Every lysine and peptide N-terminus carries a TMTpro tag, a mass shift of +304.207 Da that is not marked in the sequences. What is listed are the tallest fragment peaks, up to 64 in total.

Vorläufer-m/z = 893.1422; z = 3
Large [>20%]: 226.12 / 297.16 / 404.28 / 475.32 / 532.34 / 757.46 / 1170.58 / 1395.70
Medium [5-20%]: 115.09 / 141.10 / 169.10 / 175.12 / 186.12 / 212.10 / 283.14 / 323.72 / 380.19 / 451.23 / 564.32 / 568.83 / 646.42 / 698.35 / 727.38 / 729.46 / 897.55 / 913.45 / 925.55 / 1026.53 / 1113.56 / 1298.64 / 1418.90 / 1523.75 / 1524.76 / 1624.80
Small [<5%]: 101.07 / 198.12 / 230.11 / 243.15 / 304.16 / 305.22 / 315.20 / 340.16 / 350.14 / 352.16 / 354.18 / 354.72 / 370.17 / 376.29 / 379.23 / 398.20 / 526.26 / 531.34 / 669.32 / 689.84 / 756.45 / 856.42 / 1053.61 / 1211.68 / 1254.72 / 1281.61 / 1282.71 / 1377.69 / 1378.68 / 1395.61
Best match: VAGPQPAQTGAPQGSLGEYLFER
Confidence in the match: 99%
PTMs: only the fixed ones
Formula: C113[13C]7H186N30[15N]2O37
Calculated monoisotopic mass: 2676.3832 Da
Share of listed intensity explained: 89%
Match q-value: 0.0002
Fragment ions:
Imm-Q	101.07
internal PA-28	141.10
internal PA	169.10
y1	175.12
internal QT-18	212.10
y3^2	226.12
internal QT	230.11
internal GPQ	283.14
internal QPA	297.16
y2	304.16
whole tag	305.22
internal GEY	350.14
internal AGPQ	354.18
internal PQGS	370.17
a1	376.29
internal GPQP	380.19
internal PAQT	398.20
b1	404.28
y3	451.23
b2	475.32
internal PAQTGA	526.26
b3	532.34
y4	564.32
y12-17^2	689.84
y12^2	698.35
y5	727.38
a5	729.46
b5	757.46
y6	856.42
a7	897.55
y7	913.45
b7	925.55
y8	1026.53
b8	1053.61
y9	1113.56
y10	1170.58
b10	1211.68
a11	1254.72
y11-17	1281.61
b11	1282.71
y11	1298.64
y12-18	1377.69
y12-17	1378.68
y12	1395.70
y14	1523.75
y14+i	1524.76
y15	1624.80

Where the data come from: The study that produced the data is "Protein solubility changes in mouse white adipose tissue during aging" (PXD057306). Organism of origin: Mus musculus. Recorded for this sample: run type: fraction series; material: white adipose tissue; fraction: basic pH reverse phase fraction 34. Proteins were subjected to digestion with trypsin. Instrument: Q Exactive HF; fragmentation: HCD.